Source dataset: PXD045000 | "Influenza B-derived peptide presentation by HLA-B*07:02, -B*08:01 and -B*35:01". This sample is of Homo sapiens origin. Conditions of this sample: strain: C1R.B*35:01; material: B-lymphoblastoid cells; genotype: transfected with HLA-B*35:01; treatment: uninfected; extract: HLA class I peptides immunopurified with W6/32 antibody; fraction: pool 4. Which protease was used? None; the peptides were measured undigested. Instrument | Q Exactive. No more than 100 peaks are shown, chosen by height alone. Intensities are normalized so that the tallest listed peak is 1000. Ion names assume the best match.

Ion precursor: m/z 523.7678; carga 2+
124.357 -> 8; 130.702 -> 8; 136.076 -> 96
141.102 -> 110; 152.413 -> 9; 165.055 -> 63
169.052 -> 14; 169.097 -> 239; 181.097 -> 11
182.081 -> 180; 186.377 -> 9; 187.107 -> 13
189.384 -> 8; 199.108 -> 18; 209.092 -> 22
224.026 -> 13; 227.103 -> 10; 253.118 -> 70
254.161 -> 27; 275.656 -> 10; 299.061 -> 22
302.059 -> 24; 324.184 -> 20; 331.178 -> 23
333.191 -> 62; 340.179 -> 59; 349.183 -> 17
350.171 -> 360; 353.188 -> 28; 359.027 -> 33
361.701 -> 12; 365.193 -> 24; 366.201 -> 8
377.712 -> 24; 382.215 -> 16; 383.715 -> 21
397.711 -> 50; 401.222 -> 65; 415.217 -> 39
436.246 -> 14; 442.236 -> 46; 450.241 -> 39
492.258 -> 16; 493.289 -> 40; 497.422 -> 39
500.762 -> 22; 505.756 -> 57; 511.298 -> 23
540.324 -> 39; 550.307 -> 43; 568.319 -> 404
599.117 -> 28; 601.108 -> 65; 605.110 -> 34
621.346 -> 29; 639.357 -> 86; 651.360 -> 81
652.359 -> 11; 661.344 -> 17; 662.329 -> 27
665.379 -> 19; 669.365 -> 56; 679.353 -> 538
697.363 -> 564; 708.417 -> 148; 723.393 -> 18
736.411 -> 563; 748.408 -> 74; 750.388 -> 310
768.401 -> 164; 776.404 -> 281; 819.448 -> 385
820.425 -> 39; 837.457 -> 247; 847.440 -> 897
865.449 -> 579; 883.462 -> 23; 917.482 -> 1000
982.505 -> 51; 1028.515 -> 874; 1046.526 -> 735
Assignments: y(1) (182.081); y(2) (253.118); y(3) (350.171); y(7) (820.425); y(8) (917.482); b(2) (227.103); b(4) (511.298); b(5) (568.319); b(6) (697.363); b(6)(2+) (349.183); b(7)(2+) (397.711); b(8) (865.449); y(8)-H2O(2+) (450.241); b(2)-H2O (209.092); b(3)-H2O (365.193); b(4)-H2O (493.289); b(5)-H2O (550.307); b(5)-H2O(2+) (275.656); b(6)-H2O (679.353); b(6)-H2O(2+) (340.179); b(7)-H2O (776.404); b(8)-H2O (847.440); a(2) (199.108); a(5) (540.324); a(6) (669.365); a(8) (837.457); parent (1046.526); int PA-CO (141.102); int PA (169.097); int PR (254.161); immonium Y (136.076)
Peptide: EPRKGEPAY, probability 99%
Modified residues: none
Matched intensity: 65%
Bond coverage: 7 of 8
From protein: Autism susceptibility gene 2 protein (AUTS2, Q8WXX7)
Residues: 963-971
Protein's organism: Homo sapiens
Precursor neutral mass: 1045.521 Da
Stretches of unproven order: R3-K4